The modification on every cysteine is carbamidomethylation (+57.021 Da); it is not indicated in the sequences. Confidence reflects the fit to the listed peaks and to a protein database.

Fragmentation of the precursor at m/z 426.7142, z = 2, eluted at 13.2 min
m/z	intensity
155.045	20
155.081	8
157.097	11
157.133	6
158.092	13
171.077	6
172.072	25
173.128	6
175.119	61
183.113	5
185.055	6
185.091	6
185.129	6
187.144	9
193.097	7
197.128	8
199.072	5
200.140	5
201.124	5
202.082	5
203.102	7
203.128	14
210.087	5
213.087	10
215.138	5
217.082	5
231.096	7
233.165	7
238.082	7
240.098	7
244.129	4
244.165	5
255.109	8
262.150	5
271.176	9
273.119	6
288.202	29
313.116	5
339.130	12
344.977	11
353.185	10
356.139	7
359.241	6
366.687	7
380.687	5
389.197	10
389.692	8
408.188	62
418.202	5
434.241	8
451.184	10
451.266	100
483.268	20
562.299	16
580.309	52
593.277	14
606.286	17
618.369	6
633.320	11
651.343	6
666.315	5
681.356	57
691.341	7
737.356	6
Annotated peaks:
175.119 → y1
288.202 → y2
451.266 → y3
580.309 → y4
681.356 → y5
172.072 → b2
273.119 → b3
158.092 → y1-17
271.176 → y2-17
434.241 → y3-17
562.299 → y4-18
389.197 → y6-18^2
389.692 → y6-17^2
155.045 → b2-17
255.109 → b3-18
418.202 → prec-17^2
203.102 → internal-TE-28
213.087 → internal-TE-18
231.096 → internal-TE
Possible sequences:
- GNTEYLR - 0.99
Molecular formula: C36H57N11O13
Calculated mass: 851.4137 Da
Precursor error: +0.1 ppm
Intensity explained: 53%
Backbone bonds with an ion: 5 of 6
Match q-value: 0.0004
Observed mass: 851.414 Da
Order taken from the database: G1-N2

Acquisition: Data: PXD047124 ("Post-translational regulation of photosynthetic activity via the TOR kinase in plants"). The sample comes from Nicotiana benthamiana. Digestion of the proteins employed trypsin. How were the spectra acquired? On Q Exactive, using HCD.